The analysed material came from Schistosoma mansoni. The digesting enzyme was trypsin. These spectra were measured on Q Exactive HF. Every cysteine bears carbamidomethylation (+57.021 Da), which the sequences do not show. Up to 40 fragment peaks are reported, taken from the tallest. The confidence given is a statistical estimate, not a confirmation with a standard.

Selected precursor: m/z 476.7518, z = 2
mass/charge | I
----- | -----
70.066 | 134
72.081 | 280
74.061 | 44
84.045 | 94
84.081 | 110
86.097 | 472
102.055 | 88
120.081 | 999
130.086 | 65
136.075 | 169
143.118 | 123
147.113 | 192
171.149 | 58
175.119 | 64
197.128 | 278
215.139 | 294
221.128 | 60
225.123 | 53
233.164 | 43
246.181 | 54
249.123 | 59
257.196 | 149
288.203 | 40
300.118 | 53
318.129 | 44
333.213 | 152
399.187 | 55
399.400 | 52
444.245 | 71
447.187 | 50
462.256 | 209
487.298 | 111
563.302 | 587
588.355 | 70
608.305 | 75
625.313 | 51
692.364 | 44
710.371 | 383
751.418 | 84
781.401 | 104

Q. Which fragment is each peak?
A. 147.113: y1 | 246.181: y2 | 333.213: y3 | 462.256: y4 | 563.302: y5 | 710.371: y6 | 130.086: y1-NH3 | 444.245: y4-H2O | 692.364: y6-H2O | 225.123: b2-H2O | 102.055: a1 | 215.139: a2 | 221.128: internal-FT-CO | 249.123: internal-FT | 300.118: internal-TES-H2O | 318.129: internal-TES | 72.081: imm(V) | 74.061: imm(T) | 84.045: imm(E-H2O) | 84.081: imm(K-NH3) | 86.097: imm(L/I) | 120.081: imm(F)

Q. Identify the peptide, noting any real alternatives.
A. ELFTESVK (prob. 99%)

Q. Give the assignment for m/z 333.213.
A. The peak at m/z 333.213 belongs to y3, i.e. the last 3 residues (SVK), charge 1+.

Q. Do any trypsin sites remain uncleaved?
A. No, none.

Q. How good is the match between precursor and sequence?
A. Error in ppm: -2.4 (calculated m/z 476.7529).